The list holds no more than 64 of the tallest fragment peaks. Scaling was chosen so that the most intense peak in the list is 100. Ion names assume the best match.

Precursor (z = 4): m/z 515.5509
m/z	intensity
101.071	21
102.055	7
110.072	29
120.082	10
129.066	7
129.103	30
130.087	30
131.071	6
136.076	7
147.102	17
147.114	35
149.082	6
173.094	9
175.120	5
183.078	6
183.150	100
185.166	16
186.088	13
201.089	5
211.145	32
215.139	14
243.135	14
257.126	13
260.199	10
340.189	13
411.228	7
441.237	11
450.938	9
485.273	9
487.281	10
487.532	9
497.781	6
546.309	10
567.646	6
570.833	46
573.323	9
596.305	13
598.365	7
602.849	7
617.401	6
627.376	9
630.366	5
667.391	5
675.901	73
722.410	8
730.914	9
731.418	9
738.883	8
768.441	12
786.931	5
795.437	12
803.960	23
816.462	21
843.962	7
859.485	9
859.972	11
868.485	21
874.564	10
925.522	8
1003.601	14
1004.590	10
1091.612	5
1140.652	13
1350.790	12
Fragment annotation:
147.114  y1+
260.199  y2+
617.401  y5+
874.564  y7+
1003.601  y8+
1140.652  y9+
570.833  y9++
627.376  y10++
1350.790  y11+
675.901  y11++
450.938  y11+++
768.441  y13++
803.960  y14++
868.485  y15++
487.281  y17++++
211.145  b2+
843.962  b15++
129.103  y1-H2O+
130.087  y1-NH3+
667.391  y11-NH3++
731.418  y12-NH3++
795.437  y14-NH3++
859.485  y15-H2O++
859.972  y15-NH3++
183.150  a2+
129.066  int. AG
173.094  int. EA-CO
183.078  int. EA-H2O
186.088  int. GQ
201.089  int. EA
215.139  int. IE-CO
243.135  int. IE
257.126  int. AGQ
340.189  int. PIE
411.228  int. PIEA
596.305  int. PIEAGQ
101.071  Q immonium
102.055  E immonium
110.072  H immonium
120.082  F immonium
487.532  y17++++ isotope
Proposed peptide: IPIEAGQPLHETRPFLIK, 99%
Molecular formula: C96H155N25O25
Calculated monoisotopic mass: 2058.1626 Da
Mass error: +5.8 ppm
Intensity explained: 79%
Bond coverage: 14 of 17
Source protein: Intermediate cleaving peptidase 55 (ICP55, P40051)
Residues: 40-57
Precursor neutral mass: 2058.174 Da
Residues the ladder does not order: G6-Q7, T12-R13, P14-F15

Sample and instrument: This one is from Saccharomyces cerevisiae. The sample: material: mitochondria; genotype: fmp40 deletion; method: Orbitrap Exploris 480, DDA positive mode. The enzyme used for digestion was trypsin. Fragmentation was done with HCD.